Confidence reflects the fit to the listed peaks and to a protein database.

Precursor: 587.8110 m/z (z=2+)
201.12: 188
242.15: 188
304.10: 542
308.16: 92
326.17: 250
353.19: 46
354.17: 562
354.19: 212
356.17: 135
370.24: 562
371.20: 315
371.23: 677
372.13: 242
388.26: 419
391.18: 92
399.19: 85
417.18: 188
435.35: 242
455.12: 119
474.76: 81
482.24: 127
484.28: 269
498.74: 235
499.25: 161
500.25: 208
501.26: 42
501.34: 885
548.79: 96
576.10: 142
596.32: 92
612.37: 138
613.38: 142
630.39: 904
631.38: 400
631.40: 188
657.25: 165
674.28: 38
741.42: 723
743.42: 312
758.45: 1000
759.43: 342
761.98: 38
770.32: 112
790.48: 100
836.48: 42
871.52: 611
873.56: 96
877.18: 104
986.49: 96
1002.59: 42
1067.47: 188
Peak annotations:
388.26 y3+ +QLK
501.34 y4+ +I
630.39 y5+ +E
758.45 y6+ +Q
871.52 y7+ +L
304.10 b2+ +[+43.0058]-ME
417.18 b3+ +L
674.28 b5+ +QE
370.24 y3-H2O+
371.23 y3-NH3+
612.37 y5-H2O+
741.42 y6-NH3+
657.25 b5-NH3+
371.20 int(ELQ)
484.28 int(LQEI)
Top hit: [+43.0058]-MELQEIQLK, 45%; [+43.0058]-MEIQEIQLK, 45%

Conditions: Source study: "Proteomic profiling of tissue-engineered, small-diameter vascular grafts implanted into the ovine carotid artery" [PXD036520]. The sample under study is from Ovis aries. The protein sample was treated with trypsin for digestion. Instrument | timsTOF Pro.